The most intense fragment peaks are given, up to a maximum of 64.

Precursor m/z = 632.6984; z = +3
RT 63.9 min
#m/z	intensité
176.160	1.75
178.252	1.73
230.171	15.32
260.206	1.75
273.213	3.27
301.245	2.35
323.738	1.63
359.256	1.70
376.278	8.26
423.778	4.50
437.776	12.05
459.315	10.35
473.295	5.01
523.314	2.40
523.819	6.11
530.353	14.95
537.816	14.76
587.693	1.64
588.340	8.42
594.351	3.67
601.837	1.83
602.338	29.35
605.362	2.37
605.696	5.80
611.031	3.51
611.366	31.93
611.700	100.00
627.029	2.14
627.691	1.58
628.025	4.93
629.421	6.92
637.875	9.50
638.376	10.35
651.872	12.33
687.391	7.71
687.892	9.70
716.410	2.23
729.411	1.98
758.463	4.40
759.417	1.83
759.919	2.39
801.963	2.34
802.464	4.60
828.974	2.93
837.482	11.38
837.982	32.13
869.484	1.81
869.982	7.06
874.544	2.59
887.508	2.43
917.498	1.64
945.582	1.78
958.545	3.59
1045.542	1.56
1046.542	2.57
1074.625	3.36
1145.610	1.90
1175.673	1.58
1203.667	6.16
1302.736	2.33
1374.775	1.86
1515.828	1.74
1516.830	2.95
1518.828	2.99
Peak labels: 376.28 (y1 +K(+229.16)), 523.31 (y2 +M(+15.99)), 594.35 (y3 +A), 874.54 (b4), 437.78 (b4++), 945.58 (b5 +A), 473.30 (b5++), 1074.63 (b6 +E), 537.82 (b6++), 1203.67 (b7 +E), 602.34 (b7++), 1302.74 (b8 +V), 651.87 (b8++), 687.39 (b9++ +A), 459.32 (y2-CH4SO), 530.35 (y3-CH4SO), 629.42 (y4-CH4SO), 758.46 (y5-CH4SO), 887.51 (y6-CH4SO), 958.55 (y7-CH4SO), 1175.67 (a7), 611.37 (precursor-CH4SO+++), 627.03 (precursor-NH3+++), 230.17 (whole tag), 687.89 (b9++ isotope)
Rank 1: (+229.16)-SK(+229.16)AEAEEVAM(+15.99)K(+229.16)
Assignment confidence: very strong, 99%
Modified residues: a TMT 6/10/11-plex tag on the N-terminus, a TMT 6/10/11-plex tag on K2, oxidation on M10 and a TMT 6/10/11-plex tag on K11
Molecular formula: C73[13C]12H145N16[15N]3O26S
Precursor mass error: +4.8 ppm
Source protein: ABC transporter related (Dhaf_2298, B8FT95)
Location: 112-122
Observed mass: 1895.073 Da
Residues the ladder does not order: S1-E4

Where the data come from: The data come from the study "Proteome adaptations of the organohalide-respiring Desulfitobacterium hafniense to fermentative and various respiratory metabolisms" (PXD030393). The sample was sourced from Desulfitobacterium hafniense DCB-2. The sample: strain: DCB-2; material: cells; extract: OFF-Gel peptide fraction; fraction: 03. Proteins were digested with trypsin. Setup: Orbitrap Fusion Lumos, HCD.